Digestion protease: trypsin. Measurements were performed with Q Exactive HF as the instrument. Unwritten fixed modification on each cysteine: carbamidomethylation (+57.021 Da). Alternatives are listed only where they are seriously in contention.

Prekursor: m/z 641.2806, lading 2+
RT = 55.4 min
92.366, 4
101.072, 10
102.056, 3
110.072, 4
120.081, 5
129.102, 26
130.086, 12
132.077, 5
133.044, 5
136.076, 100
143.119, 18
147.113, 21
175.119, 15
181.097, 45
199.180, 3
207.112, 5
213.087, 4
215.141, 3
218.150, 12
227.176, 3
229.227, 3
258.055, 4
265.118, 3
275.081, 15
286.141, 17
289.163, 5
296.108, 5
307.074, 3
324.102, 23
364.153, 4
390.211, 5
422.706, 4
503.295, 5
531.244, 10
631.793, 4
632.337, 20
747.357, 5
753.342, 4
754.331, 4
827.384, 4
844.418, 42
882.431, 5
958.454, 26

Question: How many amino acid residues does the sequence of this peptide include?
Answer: Length: 10 residues.

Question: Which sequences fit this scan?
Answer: YCNPDELTNR
Est. probability: 0.99

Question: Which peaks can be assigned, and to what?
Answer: 102.056 [imm E], 133.044 [imm C(cam)], 136.076 [imm Y], 175.119 [y1], 213.087 [int(PD)], 215.141 [int(LT)], 275.081 [int(CN)], 289.163 [y2], 296.108 [a2], 324.102 [b2], 390.211 [y3], 503.295 [y4], 632.337 [y5], 747.357 [y6], 827.384 [y7-NH3], 844.418 [y7], 958.454 [y8]

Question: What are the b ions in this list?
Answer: b2.